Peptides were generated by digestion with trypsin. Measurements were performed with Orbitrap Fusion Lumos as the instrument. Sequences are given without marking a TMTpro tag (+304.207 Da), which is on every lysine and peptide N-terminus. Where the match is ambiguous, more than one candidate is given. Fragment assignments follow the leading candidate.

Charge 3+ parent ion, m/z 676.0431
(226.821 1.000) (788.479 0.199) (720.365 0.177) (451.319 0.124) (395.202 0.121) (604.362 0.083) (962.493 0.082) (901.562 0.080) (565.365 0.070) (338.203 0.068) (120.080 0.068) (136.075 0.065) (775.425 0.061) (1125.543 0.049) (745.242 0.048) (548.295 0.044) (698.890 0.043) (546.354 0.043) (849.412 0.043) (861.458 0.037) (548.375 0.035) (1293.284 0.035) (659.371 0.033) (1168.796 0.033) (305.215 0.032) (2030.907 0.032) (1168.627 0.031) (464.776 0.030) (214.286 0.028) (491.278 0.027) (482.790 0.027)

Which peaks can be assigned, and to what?
y3 (395.202); y6 (720.365); y7 (849.412); y8 (962.493); y9 (1125.543); b2 (546.354); b4 (788.479); b5 (901.562); immonium Y (136.075); tag ion (305.215)

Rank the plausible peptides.
QIEILYIEPIDGYR
Posterior probability: 99%
Competing matches: none close

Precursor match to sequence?
The mass error is -1.6 ppm, as the calculated m/z is 676.0442.

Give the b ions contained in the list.
b2, b4 and b5.